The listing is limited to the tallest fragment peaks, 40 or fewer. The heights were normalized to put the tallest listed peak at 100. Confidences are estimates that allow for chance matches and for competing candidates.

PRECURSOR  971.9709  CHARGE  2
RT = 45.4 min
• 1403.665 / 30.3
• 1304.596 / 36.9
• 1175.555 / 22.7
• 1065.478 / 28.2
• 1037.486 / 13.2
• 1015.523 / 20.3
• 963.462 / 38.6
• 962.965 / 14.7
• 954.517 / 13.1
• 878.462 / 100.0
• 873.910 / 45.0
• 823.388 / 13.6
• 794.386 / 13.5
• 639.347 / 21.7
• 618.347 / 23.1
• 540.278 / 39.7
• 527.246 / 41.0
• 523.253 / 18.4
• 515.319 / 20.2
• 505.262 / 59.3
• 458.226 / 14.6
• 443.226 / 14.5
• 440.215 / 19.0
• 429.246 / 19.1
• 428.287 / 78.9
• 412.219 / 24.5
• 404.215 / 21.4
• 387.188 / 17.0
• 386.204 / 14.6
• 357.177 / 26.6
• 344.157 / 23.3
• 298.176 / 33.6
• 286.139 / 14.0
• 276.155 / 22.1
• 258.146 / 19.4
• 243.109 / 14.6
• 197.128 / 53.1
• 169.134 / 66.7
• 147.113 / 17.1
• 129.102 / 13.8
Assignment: PVTNQVEC[Carbamidomethyl]HPYLTQEK
Probability: 99%
Modified residues: carbamidomethylation on C8
Chemical formula: C84H131N23O28S
Monoisotopic mass: 1941.9255 Da
Error: +0.9 ppm
Backbone bonds with an ion: 13 of 15
Measured neutral mass: 1941.927 Da
Explained peaks:
• 1403.665 / 30.3 [y11]
• 1304.596 / 36.9 [y10]
• 1175.555 / 22.7 [y9]
• 1065.478 / 28.2 [b9]
• 1037.486 / 13.2 [a9]
• 1015.523 / 20.3 [y8]
• 963.462 / 38.6 [precursor-NH3(2+)]
• 962.965 / 14.7 [precursor-H2O(2+)]
• 954.517 / 13.1 [none]
• 878.462 / 100.0 [y7]
• 873.910 / 45.0 [y14(2+)]
• 823.388 / 13.6 [y13(2+)]
• 794.386 / 13.5 [none]
• 639.347 / 21.7 [b6]
• 618.347 / 23.1 [y5]
• 540.278 / 39.7 [b5]
• 527.246 / 41.0 [none]
• 523.253 / 18.4 [b5-NH3]
• 515.319 / 20.2 [none]
• 505.262 / 59.3 [y4]
• 458.226 / 14.6 [none]
• 443.226 / 14.5 [int. VTNQ]
• 440.215 / 19.0 [none]
• 429.246 / 19.1 [none]
• 428.287 / 78.9 [none]
• 412.219 / 24.5 [b4]
• 404.215 / 21.4 [y3]
• 387.188 / 17.0 [y3-NH3]
• 386.204 / 14.6 [y3-H2O]
• 357.177 / 26.6 [int. QVE]
• 344.157 / 23.3 [int. TNQ]
• 298.176 / 33.6 [b3]
• 286.139 / 14.0 [none]
• 276.155 / 22.1 [y2]
• 258.146 / 19.4 [y2-H2O]
• 243.109 / 14.6 [int. NQ]
• 197.128 / 53.1 [b2]
• 169.134 / 66.7 [a2]
• 147.113 / 17.1 [y1]
• 129.102 / 13.8 [y1-H2O]

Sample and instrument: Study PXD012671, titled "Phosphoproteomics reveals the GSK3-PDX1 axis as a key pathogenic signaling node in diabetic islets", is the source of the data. Species in the dataset: Homo sapiens and Mus musculus. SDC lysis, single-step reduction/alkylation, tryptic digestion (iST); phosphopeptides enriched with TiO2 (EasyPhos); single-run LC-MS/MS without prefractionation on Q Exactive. The sample: material: pancreatic islets. Peptides were generated by digestion with trypsin. Fragment spectra were generated by HCD and measured on Q Exactive.